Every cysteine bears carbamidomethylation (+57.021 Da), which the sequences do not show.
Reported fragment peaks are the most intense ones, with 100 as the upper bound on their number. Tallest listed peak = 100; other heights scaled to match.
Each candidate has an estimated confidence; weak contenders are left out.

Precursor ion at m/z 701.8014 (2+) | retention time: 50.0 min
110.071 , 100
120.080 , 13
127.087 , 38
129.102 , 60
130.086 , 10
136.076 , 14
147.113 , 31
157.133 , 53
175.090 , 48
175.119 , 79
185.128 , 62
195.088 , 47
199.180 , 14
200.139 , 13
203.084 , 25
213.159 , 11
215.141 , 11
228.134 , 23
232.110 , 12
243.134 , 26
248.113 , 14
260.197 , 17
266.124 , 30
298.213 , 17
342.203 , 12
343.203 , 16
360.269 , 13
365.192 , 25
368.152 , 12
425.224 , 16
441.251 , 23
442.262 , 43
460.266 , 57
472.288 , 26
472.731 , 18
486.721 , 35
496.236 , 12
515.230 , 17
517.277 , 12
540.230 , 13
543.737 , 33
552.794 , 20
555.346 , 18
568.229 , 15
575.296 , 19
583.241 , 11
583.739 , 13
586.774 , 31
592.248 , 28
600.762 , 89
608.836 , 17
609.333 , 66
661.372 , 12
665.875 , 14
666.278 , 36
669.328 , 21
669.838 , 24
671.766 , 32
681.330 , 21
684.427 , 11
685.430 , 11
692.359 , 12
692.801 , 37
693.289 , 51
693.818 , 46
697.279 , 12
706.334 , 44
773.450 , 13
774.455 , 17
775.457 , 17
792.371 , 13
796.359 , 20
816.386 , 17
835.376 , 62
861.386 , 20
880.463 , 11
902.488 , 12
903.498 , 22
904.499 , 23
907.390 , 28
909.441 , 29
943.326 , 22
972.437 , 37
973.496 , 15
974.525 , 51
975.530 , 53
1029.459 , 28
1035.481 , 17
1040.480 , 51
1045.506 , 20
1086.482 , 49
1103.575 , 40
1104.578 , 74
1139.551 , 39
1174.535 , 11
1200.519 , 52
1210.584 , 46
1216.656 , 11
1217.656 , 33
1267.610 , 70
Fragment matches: Imm-H 110.07, y10++ 600.76, y1 175.12, y6 835.38, y3 460.27, y10 1200.52, p-NH3++ 693.29, y9 1086.48, a2 175.09, y5 706.33, p-H2O++ 692.80, y7 972.44, y11++ 666.28, y7++ 486.72, y9++ 543.74, y10-NH3++ 592.25, y8 1029.46, b2 203.08, b9 943.33, y4 575.30, y8++ 515.23, b6 568.23, a6 540.23, b7 697.28
Call: AMNGGHEMDWVR, probability 0.99
PTMs: none | Precursor mass error: -2.5 ppm | Intensity explained: 34% | Cleavages seen: 10 of 11 | Observed mass: 1401.588 Da

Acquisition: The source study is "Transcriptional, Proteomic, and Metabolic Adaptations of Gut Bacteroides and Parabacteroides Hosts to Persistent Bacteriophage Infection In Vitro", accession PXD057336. The proteins were cleaved with trypsin. Measured on Orbitrap Exploris 480 (HCD).